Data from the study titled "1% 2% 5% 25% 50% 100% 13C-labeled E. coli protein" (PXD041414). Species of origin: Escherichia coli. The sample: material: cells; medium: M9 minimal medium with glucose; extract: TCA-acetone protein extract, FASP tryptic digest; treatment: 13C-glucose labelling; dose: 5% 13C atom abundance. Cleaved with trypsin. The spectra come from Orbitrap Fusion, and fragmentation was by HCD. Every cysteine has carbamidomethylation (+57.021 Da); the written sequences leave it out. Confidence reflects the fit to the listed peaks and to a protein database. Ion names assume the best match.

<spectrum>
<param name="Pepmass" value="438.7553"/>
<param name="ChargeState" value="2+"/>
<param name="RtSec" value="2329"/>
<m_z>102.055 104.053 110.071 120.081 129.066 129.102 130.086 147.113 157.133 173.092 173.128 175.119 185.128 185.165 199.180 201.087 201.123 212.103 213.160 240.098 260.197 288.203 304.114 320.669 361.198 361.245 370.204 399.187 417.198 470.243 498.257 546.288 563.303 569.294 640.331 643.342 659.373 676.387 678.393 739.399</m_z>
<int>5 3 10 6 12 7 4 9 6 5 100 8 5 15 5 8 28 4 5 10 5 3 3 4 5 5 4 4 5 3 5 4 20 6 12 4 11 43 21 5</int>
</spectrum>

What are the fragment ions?
129.10 [y1-H2O], 130.09 [y1-NH3], 147.11 [y1], 173.13 [a2], 201.12 [b2], 260.20 [y2], 304.11 [internal SDT], 361.25 [y3], 417.20 [internal LSDT], 498.26 [b5-H2O], 563.30 [y5], 676.39 [y6]

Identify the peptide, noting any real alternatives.
  SLLSDTLK | confident

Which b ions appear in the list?
b2.